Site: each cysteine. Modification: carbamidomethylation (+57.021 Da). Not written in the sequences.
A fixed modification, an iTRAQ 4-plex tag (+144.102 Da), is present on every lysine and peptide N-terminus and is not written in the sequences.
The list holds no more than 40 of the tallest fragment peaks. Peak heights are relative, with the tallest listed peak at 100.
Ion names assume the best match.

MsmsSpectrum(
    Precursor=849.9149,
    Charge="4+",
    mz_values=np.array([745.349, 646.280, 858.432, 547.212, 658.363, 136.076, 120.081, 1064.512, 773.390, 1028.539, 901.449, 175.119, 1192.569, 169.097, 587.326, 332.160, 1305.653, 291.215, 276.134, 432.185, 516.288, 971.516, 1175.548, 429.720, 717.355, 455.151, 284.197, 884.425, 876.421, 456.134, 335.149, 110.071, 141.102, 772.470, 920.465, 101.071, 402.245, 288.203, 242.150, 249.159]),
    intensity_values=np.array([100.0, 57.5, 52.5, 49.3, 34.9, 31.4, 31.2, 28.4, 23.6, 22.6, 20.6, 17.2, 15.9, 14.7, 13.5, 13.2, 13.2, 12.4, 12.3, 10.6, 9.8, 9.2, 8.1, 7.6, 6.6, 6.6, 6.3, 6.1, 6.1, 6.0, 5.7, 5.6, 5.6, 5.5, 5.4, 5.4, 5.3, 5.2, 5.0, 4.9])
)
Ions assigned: 101.071 -> Q immonium, 120.081 -> F immonium, 136.076 -> Y immonium, 141.102 -> int(PA-28), 169.097 -> int(PA), 175.119 -> y1, 242.150 -> int(LQ), 276.134 -> int(FQ), 284.197 -> int(IIG), 288.203 -> y2, 332.160 -> int(PAY), 402.245 -> y3, 432.185 -> b3, 516.288 -> y4, 547.212 -> b4, 587.326 -> y5, 646.280 -> b5, 658.363 -> y6, 717.355 -> a6, 745.349 -> b6, 773.390 -> y7, 858.432 -> b7, 876.421 -> y15^2, 884.425 -> y8-17, 901.449 -> y8, 971.516 -> b8, 1028.539 -> b9, 1064.512 -> y9, 1175.548 -> y10-17, 1192.569 -> y10, 1305.653 -> y11
Proposed sequence: DGDDVVIIGLFQGDGDPAYLQYQDAANNLR
Posterior probability: 99%
Precursor mass error: -2.5 ppm
Share of listed intensity explained: 91%
Bond coverage: 19 of 29
Organism: Mus musculus
Measured neutral mass: 3395.630 Da
Residues whose order the peaks leave open: D1-D3, L10-G15, D16-Y19

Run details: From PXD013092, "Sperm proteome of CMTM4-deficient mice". The sample was obtained from Mus musculus. Sample details: material: sperm; itraq mix: Cmtm4 knockout and wild type. Proteins were proteolysed with trypsin. Instrument = Q Exactive.